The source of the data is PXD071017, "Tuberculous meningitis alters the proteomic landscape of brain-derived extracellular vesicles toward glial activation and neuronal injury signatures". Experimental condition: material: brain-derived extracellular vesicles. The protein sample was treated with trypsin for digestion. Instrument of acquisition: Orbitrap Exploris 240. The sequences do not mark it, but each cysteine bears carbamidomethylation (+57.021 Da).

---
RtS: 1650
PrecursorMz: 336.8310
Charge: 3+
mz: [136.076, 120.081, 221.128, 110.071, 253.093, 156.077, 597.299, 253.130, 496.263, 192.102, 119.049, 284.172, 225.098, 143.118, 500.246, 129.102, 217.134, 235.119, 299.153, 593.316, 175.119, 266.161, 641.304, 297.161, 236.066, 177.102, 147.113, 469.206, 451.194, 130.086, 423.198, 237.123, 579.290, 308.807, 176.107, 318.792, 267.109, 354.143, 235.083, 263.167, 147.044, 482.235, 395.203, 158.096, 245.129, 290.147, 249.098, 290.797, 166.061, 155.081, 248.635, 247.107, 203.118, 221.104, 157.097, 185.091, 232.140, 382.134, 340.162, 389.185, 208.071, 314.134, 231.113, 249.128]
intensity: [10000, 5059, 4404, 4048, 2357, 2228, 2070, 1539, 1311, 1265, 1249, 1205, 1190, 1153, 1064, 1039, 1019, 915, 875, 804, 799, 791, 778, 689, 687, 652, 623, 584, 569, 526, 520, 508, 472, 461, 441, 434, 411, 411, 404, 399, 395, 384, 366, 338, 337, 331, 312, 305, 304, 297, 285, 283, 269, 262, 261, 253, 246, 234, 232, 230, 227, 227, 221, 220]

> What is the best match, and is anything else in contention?
  YTFPSEHK [near certain]

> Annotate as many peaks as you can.
110.071 imm. H | 120.081 imm. F | 129.102 y1-H2O | 130.086 y1-NH3 | 136.076 imm. Y | 147.113 y1 | 157.097 PS-CO internal | 185.091 PS internal | 217.134 FP-CO internal | 237.123 a2 | 245.129 FP internal | 247.107 b2-H2O | 249.098 EH-H2O internal | 266.161 y2-H2O | 267.109 EH internal | 284.172 y2 | 290.147 y5-H2O^2+ | 299.153 y5^2+ | 314.134 PSE internal | 354.143 SEH internal | 395.203 y3-H2O | 451.194 PSEH internal | 482.235 y4-H2O | 500.246 y4 | 579.290 y5-H2O | 597.299 y5